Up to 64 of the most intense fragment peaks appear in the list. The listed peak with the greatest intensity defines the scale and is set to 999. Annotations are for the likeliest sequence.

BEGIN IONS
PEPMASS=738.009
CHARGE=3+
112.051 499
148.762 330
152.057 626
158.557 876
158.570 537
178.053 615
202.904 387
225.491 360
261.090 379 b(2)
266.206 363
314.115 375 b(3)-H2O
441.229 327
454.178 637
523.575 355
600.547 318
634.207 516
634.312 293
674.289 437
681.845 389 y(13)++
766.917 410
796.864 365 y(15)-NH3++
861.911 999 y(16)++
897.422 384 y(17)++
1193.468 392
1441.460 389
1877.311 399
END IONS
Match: EMASALSC(cam)PVGFKNGTDGNTR
Match confidence: tentative, 60%
Observed mass: 2211.005 Da

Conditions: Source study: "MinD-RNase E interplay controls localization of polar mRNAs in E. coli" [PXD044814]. The sample was prepared from Escherichia coli. Sample details: strain: chi1488 (minicell-producing); material: minicells (cell poles); extract: anti-GFP pull-down of MS2-GFP-bound RNA, on-bead tryptic digest. The peptides result from digestion with trypsin. MS used: Q Exactive Plus. The software merged each recognised isotope cluster into one peak at charge 1.